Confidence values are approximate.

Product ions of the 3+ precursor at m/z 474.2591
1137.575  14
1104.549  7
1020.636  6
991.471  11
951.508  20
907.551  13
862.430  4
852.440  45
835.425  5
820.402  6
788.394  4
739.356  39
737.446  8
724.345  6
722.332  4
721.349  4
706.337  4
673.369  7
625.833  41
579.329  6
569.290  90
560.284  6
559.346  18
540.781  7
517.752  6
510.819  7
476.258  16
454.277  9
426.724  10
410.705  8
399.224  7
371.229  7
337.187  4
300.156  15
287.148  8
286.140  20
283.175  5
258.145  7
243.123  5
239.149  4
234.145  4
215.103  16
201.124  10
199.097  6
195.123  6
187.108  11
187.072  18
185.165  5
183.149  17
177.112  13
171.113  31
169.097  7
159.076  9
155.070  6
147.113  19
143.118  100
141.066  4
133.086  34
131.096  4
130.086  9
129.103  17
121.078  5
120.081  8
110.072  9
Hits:
1. GLIGEVIC(cam)RFEK (0.99)
PTMs: carbamidomethylation on C8 | Chemical formula: C63H105N17O18S | Precursor error: +0.7 ppm | Cleavages seen: 8 of 11 | Protein match: Nucleoside diphosphate kinase 1 (NDK1, P39207) | Location: 16-27 | Precursor neutral mass: 1419.755 Da | Order not shown by the fragments: G1-L2, R9-E11
Annotated peaks: 147.113 = y1, 579.329 = y4, 739.356 = y5, 852.440 = y6, 426.724 = y6(2+), 951.508 = y7, 476.258 = y7(2+), 540.781 = y8(2+), 1137.575 = y9, 569.290 = y9(2+), 625.833 = y10(2+), 171.113 = b2, 129.103 = y1-H2O, 130.086 = y1-NH3, 258.145 = y2-H2O, 721.349 = y5-H2O, 722.332 = y5-NH3, 560.284 = y9-H2O(2+), 673.369 = y11-H2O(2+), 143.118 = a2, 159.076 = int GE-CO, 187.072 = int GE, 286.140 = int GEV, 300.156 = int IGE, 399.224 = int IGEV, 120.081 = immonium F, 287.148 = int GEV M+1

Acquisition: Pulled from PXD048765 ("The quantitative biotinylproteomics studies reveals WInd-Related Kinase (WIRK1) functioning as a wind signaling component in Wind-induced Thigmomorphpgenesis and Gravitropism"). Material from Arabidopsis thaliana was analysed. The sample: material: aerial parts; treatment: wind 4 m/s for 5 min; genotype: MKK1-TurboID transgenic. The mass spectrometer used for acquisition was Orbitrap Fusion Lumos.